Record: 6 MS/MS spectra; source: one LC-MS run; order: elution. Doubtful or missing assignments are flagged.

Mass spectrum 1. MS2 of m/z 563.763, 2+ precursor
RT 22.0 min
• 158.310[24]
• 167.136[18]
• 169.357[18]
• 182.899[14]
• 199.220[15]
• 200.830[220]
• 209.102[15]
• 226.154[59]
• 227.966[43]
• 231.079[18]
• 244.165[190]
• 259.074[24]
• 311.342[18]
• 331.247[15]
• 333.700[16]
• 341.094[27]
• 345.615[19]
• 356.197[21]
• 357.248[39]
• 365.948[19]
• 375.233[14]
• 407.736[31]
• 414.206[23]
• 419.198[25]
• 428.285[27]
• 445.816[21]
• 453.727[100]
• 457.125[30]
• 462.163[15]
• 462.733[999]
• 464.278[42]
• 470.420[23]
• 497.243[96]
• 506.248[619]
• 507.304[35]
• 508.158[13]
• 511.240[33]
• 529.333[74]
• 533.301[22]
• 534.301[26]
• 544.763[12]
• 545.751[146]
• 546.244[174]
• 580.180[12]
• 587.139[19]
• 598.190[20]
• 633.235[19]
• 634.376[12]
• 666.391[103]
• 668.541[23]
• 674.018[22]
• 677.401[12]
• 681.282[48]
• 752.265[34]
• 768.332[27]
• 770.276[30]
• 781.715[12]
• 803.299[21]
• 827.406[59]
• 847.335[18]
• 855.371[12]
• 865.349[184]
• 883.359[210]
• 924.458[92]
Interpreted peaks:
244.165  y2 +PK
357.248  y3 +L
428.285  y4 +A
529.333  y5 +T
666.391  y6 +H
333.700  y6^2+
827.406  y7 +C[+58.0055]
414.206  y7^2+
924.458  y8 +P
462.733  y8^2+
506.248  y9^2+ +S
598.190  b5
770.276  b7 +TA
883.359  b8 +L
226.154  y2-H2O
453.727  y8-H2O^2+
497.243  y9-H2O^2+
580.180  b5-H2O
752.265  b7-H2O
865.349  b8-H2O
231.079  internal PC[+58.0055]-CO
259.074  internal PC[+58.0055]
Best hit: DSPC[+58.0055]HTALPK (fairly high, 90%)

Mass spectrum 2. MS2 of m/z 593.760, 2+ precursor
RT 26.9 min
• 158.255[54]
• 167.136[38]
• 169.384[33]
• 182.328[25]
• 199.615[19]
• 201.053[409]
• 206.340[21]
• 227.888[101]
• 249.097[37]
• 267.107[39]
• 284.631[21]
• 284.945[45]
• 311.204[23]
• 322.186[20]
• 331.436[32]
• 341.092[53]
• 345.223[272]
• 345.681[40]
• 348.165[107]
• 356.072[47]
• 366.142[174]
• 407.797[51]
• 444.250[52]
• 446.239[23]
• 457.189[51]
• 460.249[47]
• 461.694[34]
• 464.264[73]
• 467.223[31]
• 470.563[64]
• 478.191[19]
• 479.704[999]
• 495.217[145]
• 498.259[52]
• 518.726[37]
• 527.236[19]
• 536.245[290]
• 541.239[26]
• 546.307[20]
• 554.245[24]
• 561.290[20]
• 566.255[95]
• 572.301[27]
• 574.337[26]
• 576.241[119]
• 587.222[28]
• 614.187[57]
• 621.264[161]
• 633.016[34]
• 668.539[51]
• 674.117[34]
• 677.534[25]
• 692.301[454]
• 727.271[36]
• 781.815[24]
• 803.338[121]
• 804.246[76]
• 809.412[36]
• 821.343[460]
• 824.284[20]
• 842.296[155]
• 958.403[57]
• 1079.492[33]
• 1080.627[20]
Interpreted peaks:
345.223  y3 +LGR
460.249  y4 +D
621.264  y5 +C[+58.0055]
692.301  y6 +A
821.343  y7 +E
958.403  y8 +H
479.704  y8^2+
536.245  y9^2+ +L
495.217  b4
566.255  b5 +A
727.271  b6 +C[+58.0055]
842.296  b7 +D
478.191  b8^2+ +L
803.338  y7-H2O
527.236  y9-H2O^2+
348.165  b3-H2O
824.284  b7-H2O
467.223  a4
249.097  internal HE-H2O
267.107  internal HE
Best hit: DLHEAC[+58.0055]DLGR (fairly high, 90%)

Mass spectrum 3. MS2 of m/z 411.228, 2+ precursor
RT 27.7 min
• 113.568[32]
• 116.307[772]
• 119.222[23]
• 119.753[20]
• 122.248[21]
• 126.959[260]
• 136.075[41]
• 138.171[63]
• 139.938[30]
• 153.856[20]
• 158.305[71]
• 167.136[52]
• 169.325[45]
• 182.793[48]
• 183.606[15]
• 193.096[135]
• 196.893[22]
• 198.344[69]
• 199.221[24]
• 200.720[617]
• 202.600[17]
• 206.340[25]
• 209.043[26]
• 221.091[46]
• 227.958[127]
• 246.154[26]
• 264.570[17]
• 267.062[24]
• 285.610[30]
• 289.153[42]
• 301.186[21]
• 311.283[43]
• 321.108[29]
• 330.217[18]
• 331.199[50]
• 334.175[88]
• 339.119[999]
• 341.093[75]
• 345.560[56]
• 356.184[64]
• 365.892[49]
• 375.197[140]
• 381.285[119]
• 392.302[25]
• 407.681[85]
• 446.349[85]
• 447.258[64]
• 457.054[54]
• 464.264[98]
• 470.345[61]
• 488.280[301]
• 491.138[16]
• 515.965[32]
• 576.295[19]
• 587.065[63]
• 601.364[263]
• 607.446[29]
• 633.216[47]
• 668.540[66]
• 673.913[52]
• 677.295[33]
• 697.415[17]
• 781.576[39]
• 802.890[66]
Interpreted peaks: no assignments
Best hit: no peptide assigned

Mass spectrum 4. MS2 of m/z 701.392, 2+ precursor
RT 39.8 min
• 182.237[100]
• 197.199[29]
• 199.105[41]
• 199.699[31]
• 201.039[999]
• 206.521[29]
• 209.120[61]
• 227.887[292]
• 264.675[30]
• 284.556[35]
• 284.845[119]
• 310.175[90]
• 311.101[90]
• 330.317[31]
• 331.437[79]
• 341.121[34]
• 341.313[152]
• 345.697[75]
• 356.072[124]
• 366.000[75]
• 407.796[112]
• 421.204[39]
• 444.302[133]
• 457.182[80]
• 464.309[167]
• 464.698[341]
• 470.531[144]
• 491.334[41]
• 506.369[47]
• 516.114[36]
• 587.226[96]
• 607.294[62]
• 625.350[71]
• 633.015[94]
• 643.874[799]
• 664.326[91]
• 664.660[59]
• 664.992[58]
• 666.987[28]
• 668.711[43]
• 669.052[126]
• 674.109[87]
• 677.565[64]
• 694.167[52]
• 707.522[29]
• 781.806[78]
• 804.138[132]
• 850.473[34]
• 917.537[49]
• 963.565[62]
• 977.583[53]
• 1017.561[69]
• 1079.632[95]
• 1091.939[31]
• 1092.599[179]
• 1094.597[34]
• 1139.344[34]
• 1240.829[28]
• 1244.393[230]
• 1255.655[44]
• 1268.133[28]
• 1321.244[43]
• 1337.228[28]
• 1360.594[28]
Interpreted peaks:
310.175  y2 +YK
1017.561  y9
643.874  y11^2+ +IR
850.473  b8
963.565  b9 +I
1092.599  b10 +E
1255.655  b11 +Y
421.204  y3-H2O
Best hit: DIRPAPSLIEYK (low, 60%)

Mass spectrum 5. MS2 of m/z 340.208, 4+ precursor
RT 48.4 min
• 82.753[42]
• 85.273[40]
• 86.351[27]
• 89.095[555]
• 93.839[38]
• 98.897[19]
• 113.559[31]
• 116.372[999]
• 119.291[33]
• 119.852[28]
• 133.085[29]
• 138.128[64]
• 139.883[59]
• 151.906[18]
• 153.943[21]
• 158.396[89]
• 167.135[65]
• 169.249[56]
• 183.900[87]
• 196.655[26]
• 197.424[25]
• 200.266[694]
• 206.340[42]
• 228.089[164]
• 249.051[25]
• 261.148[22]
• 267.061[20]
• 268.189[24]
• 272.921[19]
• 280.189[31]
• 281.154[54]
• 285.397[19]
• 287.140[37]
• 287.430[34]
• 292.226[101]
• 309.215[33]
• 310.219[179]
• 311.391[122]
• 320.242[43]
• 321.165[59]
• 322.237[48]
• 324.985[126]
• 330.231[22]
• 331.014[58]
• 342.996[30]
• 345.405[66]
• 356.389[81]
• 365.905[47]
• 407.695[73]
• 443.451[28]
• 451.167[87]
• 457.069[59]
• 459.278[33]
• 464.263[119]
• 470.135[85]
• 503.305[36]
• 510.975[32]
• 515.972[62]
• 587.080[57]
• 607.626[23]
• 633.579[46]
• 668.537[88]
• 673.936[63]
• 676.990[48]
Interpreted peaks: no assignments
Best hit: not identified

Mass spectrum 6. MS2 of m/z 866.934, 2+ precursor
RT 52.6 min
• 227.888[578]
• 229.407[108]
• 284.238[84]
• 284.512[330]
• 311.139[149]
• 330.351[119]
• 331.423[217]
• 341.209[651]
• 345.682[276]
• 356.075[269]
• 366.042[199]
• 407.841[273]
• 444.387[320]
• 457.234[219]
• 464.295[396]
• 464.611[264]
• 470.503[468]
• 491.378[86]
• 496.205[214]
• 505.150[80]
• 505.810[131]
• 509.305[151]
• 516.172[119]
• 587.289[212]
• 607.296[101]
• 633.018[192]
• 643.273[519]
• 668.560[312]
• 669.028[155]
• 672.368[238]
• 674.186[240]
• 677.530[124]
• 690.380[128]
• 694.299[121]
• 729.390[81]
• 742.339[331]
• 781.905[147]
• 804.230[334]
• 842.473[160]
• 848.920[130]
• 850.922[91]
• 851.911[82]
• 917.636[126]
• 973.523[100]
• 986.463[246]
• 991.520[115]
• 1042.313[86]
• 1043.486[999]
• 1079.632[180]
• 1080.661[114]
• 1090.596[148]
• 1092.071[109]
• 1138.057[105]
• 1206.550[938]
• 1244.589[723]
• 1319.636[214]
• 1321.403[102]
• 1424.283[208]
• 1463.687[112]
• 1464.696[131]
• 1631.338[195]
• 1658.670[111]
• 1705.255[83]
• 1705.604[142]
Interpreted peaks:
496.205  y4
643.273  y5 +F
742.339  y6 +V
986.463  y8 +LM
1043.486  y9 +G
1206.550  y10 +Y
1319.636  y11 +L
1463.687  y13 +GS
690.380  b7
991.520  b10 +GLM
1090.596  b11 +V
509.305  b6-H2O
672.368  b7-H2O
729.390  b8-H2O
842.473  b9-H2O
973.523  b10-H2O
1464.696  y13 13C
Best hit: IGVGSLYGLMVFC[+58.0055]TSK (fairly high, 90%)

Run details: Sample: Bombyx mori. Proteins were subjected to digestion with trypsin. For these measurements the instrument was LTQ Orbitrap.